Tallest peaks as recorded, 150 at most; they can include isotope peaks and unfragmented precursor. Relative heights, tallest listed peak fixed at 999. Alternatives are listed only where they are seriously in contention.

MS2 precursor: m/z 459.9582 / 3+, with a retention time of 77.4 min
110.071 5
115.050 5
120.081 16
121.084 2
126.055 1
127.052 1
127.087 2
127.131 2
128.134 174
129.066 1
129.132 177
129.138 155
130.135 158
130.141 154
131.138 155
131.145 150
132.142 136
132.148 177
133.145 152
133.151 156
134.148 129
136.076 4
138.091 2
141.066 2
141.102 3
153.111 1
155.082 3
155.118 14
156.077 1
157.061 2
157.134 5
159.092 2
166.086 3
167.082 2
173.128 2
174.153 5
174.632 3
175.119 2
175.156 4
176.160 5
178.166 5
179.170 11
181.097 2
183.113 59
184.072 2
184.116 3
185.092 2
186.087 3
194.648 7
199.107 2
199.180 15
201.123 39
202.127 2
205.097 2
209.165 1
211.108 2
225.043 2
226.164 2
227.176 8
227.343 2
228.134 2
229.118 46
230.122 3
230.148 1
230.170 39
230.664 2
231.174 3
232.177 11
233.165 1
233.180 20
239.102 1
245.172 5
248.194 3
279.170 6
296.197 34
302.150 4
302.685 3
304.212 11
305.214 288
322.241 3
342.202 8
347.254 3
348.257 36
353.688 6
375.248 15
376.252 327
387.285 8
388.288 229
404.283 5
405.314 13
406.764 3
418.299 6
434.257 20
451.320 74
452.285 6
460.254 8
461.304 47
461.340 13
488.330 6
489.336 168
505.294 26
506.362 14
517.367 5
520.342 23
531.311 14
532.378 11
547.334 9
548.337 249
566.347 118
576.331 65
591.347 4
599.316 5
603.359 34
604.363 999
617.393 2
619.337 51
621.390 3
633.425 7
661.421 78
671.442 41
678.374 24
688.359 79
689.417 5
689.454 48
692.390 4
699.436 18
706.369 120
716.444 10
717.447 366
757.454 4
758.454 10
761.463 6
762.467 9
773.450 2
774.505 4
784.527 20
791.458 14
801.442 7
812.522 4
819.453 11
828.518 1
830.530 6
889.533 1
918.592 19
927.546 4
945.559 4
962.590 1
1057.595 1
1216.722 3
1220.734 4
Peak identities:
- b3, 604.363
- b4, 717.447
- b1, 376.252
- whole tag, 305.214
- y2, 548.337
- reporter ion, 129.132
- reporter ion, 132.148
- reporter ion, 128.134
- b2, 489.336
- reporter ion, 130.135
- reporter ion, 133.151
- reporter ion, 131.138
- reporter ion, 129.138
- reporter ion, 130.141
- reporter ion, 133.145
- reporter ion, 131.145
- reporter ion, 132.142
- reporter ion, 134.148
- y3, 661.421
- y1, 451.320
- int(LD[-18.0106]-CO), 183.113
- a4, 689.454
- int(LD), 229.118
- int(LD-CO), 201.123
- a1, 348.257
- b4-H2O, 699.436
- int(LL-CO), 199.180
- y2-NH3, 531.311
- int(LL), 227.176
- int(LDL), 342.202
- b5, 830.530
- b6, 927.546
- y4, 774.505
- b5-H2O, 812.522
- int(LD[-18.0106]-CO) 13C, 184.116
- int(LD) 13C, 230.122
- int(LD-CO) 13C, 202.127
- reporter ion, 127.131
- int(LD[-18.0106]), 211.108
- y1 2+, 226.164
- y5, 889.533
Likeliest peptide: [+304.2071]-ALDLLD[-18.0106]K[+304.2071]
Estimated confidence: good, 85%
Elemental formula: C51[13C]14H110N10[15N]4O17; Precursor error: +0.2 ppm; Explained intensity: 77%; Neutral mass: 1376.853 Da; Residues whose order the peaks leave open: none

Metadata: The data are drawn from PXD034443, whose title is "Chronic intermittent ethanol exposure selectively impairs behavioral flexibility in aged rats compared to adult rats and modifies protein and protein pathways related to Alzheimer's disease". Organism: Rattus norvegicus. The peptides result from digestion with trypsin. Instrument for these spectra: Q Exactive HF.